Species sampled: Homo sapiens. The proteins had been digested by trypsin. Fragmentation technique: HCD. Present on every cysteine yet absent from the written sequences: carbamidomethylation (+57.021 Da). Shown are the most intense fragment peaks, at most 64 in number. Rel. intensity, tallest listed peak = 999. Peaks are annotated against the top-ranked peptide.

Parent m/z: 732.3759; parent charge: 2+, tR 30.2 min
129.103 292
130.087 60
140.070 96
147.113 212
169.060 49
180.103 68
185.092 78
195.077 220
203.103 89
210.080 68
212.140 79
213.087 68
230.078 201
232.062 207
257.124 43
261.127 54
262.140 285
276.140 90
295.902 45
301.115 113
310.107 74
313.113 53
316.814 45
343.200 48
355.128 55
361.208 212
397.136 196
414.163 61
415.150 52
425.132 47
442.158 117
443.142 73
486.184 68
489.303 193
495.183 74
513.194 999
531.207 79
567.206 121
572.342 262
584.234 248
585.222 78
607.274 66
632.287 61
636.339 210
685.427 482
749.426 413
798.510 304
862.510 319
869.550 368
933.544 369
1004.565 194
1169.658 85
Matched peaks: 147.11 y(1) +K, 262.14 y(2) +D, 361.21 y(3) +V, 489.30 y(4) +K, 636.34 y(5) +M(+15.99), 749.43 y(6) +I, 862.51 y(7) +I, 933.54 y(8) +A, 531.21 b(5), 129.10 y(1)-H2O, 130.09 y(1)-NH3, 343.20 y(3)-H2O, 572.34 y(5)-CH4SO, 685.43 y(6)-CH4SO, 798.51 y(7)-CH4SO, 869.55 y(8)-CH4SO, 1169.66 y(11)-CH4SO, 213.09 b(2)-H2O, 442.16 b(4)-H2O, 443.14 b(4)-NH3, 513.19 b(5)-H2O, 584.23 b(6)-H2O, 585.22 b(6)-NH3, 203.10 a(2), 230.08 DN internal, 257.12 NAA internal, 261.13 IM(+15.99) internal, 276.14 M(+15.99)K internal, 301.12 DNA internal
Peptide candidates: {"ETDNAAIIM(+15.99)KVDK": "very high, 99%"}
Formula: C61H106N16O23S
Theoretical neutral mass: 1462.7337 Da
Error: +2.4 ppm
Share of listed intensity explained: 75%
Cleavages seen: 8 of 12
Protein: Glia maturation factor gamma (GMFG, O60234)
Residues: 26-38
Neutral mass: 1462.737 Da
Order not shown by the fragments: E1-A5